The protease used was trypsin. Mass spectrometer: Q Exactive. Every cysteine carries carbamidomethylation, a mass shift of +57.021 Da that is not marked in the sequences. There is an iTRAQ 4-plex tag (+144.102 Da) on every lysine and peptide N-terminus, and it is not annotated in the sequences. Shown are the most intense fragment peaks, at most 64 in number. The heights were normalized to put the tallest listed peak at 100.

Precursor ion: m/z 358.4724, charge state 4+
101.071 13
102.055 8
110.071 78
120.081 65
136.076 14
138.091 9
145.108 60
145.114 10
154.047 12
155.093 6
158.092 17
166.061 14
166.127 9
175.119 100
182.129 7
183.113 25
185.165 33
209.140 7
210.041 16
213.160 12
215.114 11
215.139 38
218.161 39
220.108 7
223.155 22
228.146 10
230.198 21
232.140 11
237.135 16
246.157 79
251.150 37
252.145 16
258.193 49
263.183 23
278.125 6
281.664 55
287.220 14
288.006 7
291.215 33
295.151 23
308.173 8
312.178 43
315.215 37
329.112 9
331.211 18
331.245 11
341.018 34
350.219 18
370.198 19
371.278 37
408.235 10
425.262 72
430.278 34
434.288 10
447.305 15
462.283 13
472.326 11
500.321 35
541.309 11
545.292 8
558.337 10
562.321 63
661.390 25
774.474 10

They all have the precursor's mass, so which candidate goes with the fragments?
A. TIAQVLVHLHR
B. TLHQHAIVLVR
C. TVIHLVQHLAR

A, namely TIAQVLVHLHR. b and y ion matches: 10 for A, 2 for B and 2 for C.

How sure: almost certain
Assigned peaks: {"y1": 175.119, "y2": 312.178, "y3": 425.262, "y4": 562.321, "y4 2+": 281.664, "y5": 661.390, "y6": 774.474, "b1": 246.157, "b3": 430.278, "b4": 558.337, "y1-NH3": 158.092, "y2-NH3": 295.151, "y3-NH3": 408.235, "y4-NH3": 545.292, "b4-NH3": 541.309, "a1": 218.161, "a2": 331.245, "int. VL-CO": 185.165, "int. VH-CO": 209.140, "int. VL": 213.160, "int. HL-CO": 223.155, "int. VH": 237.135, "int. HL": 251.150, "int. LVH": 350.219, "Imm-Q": 101.071, "Imm-H": 110.071, "cleaved tag": 145.108}